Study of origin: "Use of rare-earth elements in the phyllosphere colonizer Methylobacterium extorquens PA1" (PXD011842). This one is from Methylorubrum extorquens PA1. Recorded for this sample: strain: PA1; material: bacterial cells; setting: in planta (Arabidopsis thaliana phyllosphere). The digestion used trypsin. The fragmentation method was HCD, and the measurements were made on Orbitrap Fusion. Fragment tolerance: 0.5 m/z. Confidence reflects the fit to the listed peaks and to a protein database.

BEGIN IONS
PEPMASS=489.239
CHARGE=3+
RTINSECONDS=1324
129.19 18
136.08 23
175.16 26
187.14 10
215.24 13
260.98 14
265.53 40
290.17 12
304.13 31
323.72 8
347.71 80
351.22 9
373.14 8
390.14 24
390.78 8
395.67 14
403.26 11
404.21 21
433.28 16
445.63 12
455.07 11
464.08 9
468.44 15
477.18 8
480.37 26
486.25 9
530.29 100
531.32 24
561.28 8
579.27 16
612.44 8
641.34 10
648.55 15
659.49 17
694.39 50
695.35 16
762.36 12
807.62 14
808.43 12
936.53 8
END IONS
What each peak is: 175.16 (y1) | 304.13 (y2) | 433.28 (y3) | 530.29 (y4) | 265.53 (y4^2) | 659.49 (y5) | 351.22 (b3) | 579.27 (b5) | 290.17 (b5^2) | 694.39 (b6) | 347.71 (b6^2) | 807.62 (b7) | 404.21 (b7^2) | 936.53 (b8) | 641.34 (y5-H2O) | 561.28 (b5-H2O) | 531.32 (y4 isotope) | 695.35 (b6 isotope)
First choice: GRHLDDLEPEER
Assignment confidence: 99%
Next best: none found
Molecular formula: C60H96N20O23
Monoisotopic mass: 1464.6957 Da
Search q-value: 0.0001
Measured neutral mass: 1464.695 Da
Order not fixed by the main ion series: G1-H3, L4-D5